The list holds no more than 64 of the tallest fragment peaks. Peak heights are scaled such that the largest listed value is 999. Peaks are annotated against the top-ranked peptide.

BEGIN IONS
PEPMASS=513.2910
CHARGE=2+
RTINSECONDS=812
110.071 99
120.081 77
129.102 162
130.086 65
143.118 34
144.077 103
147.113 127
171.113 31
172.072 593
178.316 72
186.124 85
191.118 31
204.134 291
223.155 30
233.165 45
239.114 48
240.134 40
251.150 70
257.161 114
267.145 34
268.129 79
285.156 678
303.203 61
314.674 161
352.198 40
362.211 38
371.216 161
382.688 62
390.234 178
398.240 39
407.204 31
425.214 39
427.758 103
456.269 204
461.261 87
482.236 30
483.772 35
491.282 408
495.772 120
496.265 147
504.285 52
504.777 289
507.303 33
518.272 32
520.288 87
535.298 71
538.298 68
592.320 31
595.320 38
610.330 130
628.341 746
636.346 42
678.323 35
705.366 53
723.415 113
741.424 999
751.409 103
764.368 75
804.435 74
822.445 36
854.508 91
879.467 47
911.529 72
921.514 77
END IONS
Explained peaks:
147.11,y1
204.13,y2
303.20,y3
390.23,y4
491.28,y5
628.34,y6
314.67,y6²⁺
741.42,y7
371.22,y7²⁺
854.51,y8
427.76,y8²⁺
911.53,y9
456.27,y9²⁺
172.07,b2
285.16,b3
398.24,b4
535.30,b5
636.35,b6
822.45,b8
879.47,b9
129.10,y1-H2O
130.09,y1-NH3
186.12,y2-H2O
610.33,y6-H2O
723.42,y7-H2O
362.21,y7-H2O²⁺
267.15,b3-H2O
268.13,b3-NH3
518.27,b5-NH3
705.37,b7-H2O
804.44,b8-H2O
144.08,a2
257.16,a3
507.30,a5
504.29,p-H2O²⁺
504.78,p-NH3²⁺
143.12,internal-GI-CO
171.11,internal-GI
223.16,internal-IH-CO
239.11,internal-HT
251.15,internal-IH
352.20,internal-IHT
425.21,internal-HTSV
110.07,imm H
Suggested sequence: NGIIHTSVGK, almost certain, 99%
Error: +0.9 ppm
Neutral mass: 1024.567 Da
Order not fixed by the main ion series: none

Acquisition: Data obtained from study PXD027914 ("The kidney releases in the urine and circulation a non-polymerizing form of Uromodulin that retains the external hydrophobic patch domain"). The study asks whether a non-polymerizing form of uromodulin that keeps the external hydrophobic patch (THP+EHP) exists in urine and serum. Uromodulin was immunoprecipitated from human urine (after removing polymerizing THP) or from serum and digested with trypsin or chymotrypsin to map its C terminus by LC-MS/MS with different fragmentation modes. Experimental condition: organism: Homo sapiens; method: Orbitrap Fusion Lumos, trypsin digest, EThcD. Proteolysis: trypsin. Precursors were fragmented using HCD.